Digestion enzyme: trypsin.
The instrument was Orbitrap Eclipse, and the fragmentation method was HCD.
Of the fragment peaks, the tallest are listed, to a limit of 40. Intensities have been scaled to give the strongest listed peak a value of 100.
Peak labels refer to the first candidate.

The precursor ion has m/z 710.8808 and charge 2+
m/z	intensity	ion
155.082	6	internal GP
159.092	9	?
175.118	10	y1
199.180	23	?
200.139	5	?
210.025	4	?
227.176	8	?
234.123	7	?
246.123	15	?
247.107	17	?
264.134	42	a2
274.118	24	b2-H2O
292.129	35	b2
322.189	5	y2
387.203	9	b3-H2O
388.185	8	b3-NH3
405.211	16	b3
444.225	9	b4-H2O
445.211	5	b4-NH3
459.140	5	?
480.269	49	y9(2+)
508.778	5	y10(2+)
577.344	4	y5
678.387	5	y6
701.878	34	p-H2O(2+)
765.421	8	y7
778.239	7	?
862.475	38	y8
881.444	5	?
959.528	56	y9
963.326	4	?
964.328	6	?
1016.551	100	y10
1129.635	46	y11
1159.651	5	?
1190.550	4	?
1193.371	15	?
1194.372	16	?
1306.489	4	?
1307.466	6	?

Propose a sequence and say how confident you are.
1. QYIGPPSTAAIFR	very high, 99%

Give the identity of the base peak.
That peak, m/z 1016.551, is y10: the last 10 residues (GPPSTAAIFR), charge 1+.

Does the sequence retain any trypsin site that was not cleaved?
Missed sites: 0.